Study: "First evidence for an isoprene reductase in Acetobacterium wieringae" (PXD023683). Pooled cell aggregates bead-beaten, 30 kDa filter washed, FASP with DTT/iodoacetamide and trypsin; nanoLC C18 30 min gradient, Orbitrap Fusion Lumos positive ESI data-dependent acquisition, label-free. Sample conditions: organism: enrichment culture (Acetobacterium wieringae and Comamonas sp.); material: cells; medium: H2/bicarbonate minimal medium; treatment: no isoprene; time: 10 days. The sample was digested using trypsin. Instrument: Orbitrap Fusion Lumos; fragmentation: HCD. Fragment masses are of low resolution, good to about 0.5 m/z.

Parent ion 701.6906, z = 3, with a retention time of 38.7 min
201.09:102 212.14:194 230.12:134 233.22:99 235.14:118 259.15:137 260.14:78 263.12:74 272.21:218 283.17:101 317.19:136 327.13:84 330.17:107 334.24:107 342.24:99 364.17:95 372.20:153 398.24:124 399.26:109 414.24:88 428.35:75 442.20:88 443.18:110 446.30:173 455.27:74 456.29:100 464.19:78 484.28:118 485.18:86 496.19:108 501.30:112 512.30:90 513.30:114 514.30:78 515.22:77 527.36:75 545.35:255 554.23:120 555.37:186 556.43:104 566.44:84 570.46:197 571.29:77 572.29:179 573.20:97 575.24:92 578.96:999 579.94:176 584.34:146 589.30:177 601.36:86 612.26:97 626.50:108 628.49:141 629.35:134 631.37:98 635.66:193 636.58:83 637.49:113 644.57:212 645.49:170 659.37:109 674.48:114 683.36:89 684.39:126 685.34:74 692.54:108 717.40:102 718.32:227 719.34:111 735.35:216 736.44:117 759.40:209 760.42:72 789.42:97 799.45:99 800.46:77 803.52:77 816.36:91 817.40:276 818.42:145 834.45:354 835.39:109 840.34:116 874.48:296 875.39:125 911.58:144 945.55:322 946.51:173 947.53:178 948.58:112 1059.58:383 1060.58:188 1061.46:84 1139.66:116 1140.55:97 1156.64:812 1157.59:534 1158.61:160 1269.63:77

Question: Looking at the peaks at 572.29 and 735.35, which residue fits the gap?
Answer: The residue mass of tyrosine (Y) is 163.06, which matches the gap of 163.06.

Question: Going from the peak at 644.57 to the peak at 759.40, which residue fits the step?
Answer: The gap amounts to 114.83; the matching residue is aspartate (D) at residue mass 115.03.

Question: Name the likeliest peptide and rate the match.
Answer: SGNLEAYVLPNADDVVEAVK
Posterior probability: 99%

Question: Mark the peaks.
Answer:
m/z 259.15: b3
m/z 317.19: y3
m/z 372.20: b4
m/z 428.35: y4-H2O
m/z 446.30: y4
m/z 484.28: b5-NH3
m/z 501.30: b5
m/z 527.36: y5-H2O
m/z 545.35: y5
m/z 572.29: b6
m/z 578.96: y11 2+
m/z 635.66: y12 2+
m/z 644.57: y6
m/z 717.40: b7-H2O
m/z 718.32: b7-NH3
m/z 719.34: b7-NH3 13C
m/z 735.35: b7
m/z 736.44: b7 13C
m/z 759.40: y7
m/z 760.42: y7 13C
m/z 817.40: b8-NH3
m/z 818.42: b8-NH3 13C
m/z 834.45: b8
m/z 835.39: b8 13C
m/z 874.48: y8
m/z 875.39: y8 13C
m/z 945.55: y9
m/z 946.51: y9 13C
m/z 947.53: b9
m/z 948.58: b9 13C
m/z 1059.58: y10
m/z 1060.58: y10 13C
m/z 1156.64: y11
m/z 1157.59: y11 13C
m/z 1269.63: y12